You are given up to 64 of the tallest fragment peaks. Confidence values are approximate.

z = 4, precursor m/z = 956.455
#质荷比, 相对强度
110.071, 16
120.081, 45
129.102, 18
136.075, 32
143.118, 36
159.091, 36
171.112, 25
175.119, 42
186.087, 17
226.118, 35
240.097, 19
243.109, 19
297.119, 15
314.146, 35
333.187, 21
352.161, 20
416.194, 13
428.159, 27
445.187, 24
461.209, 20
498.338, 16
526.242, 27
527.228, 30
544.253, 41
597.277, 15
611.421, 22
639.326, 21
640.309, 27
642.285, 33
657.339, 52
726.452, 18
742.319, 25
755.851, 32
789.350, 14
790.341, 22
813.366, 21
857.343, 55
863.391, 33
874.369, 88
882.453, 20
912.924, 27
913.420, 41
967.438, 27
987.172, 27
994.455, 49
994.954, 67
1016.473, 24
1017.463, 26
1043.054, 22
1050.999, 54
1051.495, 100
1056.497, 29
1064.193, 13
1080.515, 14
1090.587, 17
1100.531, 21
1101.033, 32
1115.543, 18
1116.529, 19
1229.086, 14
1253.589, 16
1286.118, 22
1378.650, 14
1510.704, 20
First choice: QNAMVLPQWNANANAVLYVTDGEAHVQVVNDNGDR
P(correct): 90%
Modifications: none; Formula: C163H252N50O55S; Calculated mass: 3821.8180 Da; Intensity explained: 60%; Backbone bonds with an ion: 16 of 34; Observed mass: 3821.791 Da
Matched peaks: 1051.50 = b9-NH3, 994.95 = y18(2+) M+1, 1051.00 = y19(2+), 657.34 = b6, 994.46 = y18(2+), 175.12 = y1, 913.42 = y17(2+) M+1, 544.25 = b5, 143.12 = internal AV-CO, 159.09 = immonium W, 226.12 = internal PQ, 314.15 = b3, 863.39 = y16(2+), 136.08 = immonium Y, 1101.03 = y20(2+) M+1, 527.23 = b5-NH3, 912.92 = y17(2+), 526.24 = b5-H2O, 640.31 = b6-NH3, 428.16 = b4-NH3, 171.11 = internal AV, 1016.47 = y9, 445.19 = b4, 1100.53 = y20(2+), 639.33 = b6-H2O, 461.21 = y4, 882.45 = b8, 243.11 = b2, 1115.54 = y10, 186.09 = internal NA, 110.07 = immonium H, 597.28 = internal PQWNA, 297.12 = b3-NH3, 789.35 = y7, 416.19 = internal NAMV

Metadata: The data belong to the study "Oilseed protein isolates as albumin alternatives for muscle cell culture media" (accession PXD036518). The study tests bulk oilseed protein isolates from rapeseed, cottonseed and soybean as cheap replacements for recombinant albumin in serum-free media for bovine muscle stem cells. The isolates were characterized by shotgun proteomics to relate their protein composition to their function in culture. Conditions of this sample: organism: Brassica napus; material: rapeseed protein isolate; extract: alkaline extraction, acid precipitation, soluble at pH 7.2, ultrafiltration 3 kDa. Cleaved with trypsin. Peptides were fragmented with HCD and the spectra were recorded on Orbitrap Exploris 480.